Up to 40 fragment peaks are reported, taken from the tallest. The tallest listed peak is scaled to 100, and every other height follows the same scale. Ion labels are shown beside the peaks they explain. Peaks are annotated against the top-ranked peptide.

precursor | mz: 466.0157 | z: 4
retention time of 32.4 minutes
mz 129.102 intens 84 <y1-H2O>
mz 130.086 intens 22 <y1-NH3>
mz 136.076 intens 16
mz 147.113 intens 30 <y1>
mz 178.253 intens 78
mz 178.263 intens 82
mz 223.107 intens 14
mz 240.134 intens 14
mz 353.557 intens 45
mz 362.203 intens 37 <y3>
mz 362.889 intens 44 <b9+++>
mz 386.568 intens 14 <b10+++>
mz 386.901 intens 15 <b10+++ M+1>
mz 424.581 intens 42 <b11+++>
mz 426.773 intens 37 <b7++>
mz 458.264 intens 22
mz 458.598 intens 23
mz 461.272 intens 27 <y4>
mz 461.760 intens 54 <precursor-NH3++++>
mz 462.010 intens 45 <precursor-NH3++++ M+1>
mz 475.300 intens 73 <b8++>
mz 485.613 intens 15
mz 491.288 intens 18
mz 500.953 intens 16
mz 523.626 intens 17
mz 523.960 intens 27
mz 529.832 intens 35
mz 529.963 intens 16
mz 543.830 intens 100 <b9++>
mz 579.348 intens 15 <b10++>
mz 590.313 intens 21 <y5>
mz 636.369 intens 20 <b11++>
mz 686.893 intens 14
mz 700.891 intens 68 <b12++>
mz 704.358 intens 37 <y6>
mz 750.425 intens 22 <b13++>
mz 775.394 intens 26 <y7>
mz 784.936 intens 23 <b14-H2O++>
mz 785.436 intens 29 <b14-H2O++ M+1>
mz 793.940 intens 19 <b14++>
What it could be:
1. ELRARLLPHANEVSQK	near certain
Molecular formula: C80H137N27O24 | Calculated monoisotopic mass: 1860.0330 Da | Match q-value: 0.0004 | Source protein: Apolipoprotein A-IV (APOA4, P06727) | Location: 108-123 | Precursor neutral mass: 1860.034 Da

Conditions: This sample is of Homo sapiens origin. Experimental condition: material: brain tumor tissue; clinical group: medulloblastoma; extract: HLA class II immunoprecipitation (Tü39 and L243). No protease digestion was performed before the peptides were measured. Fragmentation by HCD; spectra measured on Orbitrap Fusion Lumos.